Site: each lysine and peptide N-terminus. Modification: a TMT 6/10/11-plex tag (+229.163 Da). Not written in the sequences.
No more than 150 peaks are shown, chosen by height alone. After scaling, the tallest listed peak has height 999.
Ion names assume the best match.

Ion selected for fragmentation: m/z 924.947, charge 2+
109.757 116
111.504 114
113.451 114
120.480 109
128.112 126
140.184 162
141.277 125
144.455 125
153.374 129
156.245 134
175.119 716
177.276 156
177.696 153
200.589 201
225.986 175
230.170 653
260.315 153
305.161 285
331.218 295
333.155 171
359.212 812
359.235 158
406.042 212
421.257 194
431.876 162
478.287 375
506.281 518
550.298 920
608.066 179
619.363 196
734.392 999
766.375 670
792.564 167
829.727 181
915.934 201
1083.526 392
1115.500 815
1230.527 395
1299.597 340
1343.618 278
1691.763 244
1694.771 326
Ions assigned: 175.12 y1 +R, 421.26 y3 +VF, 550.30 y4 +E, 766.38 y6 +TD, 1115.50 y9 +FSD, 1230.53 y10 +D, 1343.62 y11 +I, 359.21 b1 +E, 506.28 b2 +F, 619.36 b3 +I, 734.39 b4 +D, 1083.53 b7 +FSD, 1299.60 b9 +TD, 305.16 y2-NH3, 331.22 a1, 478.29 a2, 915.93 p-H2O 2+, 230.17 intact tag
Rank 1: EFIDFSDTDEVFR
Match probability: 99%
Formula: C81[13C]4H122N17[15N]O28; Calculated mass: 1847.8780 Da; Matched intensity: 70%; Bonds covered: 8 of 12; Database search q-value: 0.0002; Protein: Exportin-4 (XPO4, A0A8I3P888); Protein's organism: Canis lupus; Precursor neutral mass: 1847.879 Da; Order not shown by the fragments: F5-D7, T8-D9, V11-F12

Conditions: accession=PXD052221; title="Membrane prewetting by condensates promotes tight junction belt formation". The sample analysed here came from Canis lupus familiaris. Conditions of this sample: strain: MDCK-II. Digest: trypsin. The instrument used was Orbitrap Fusion Lumos.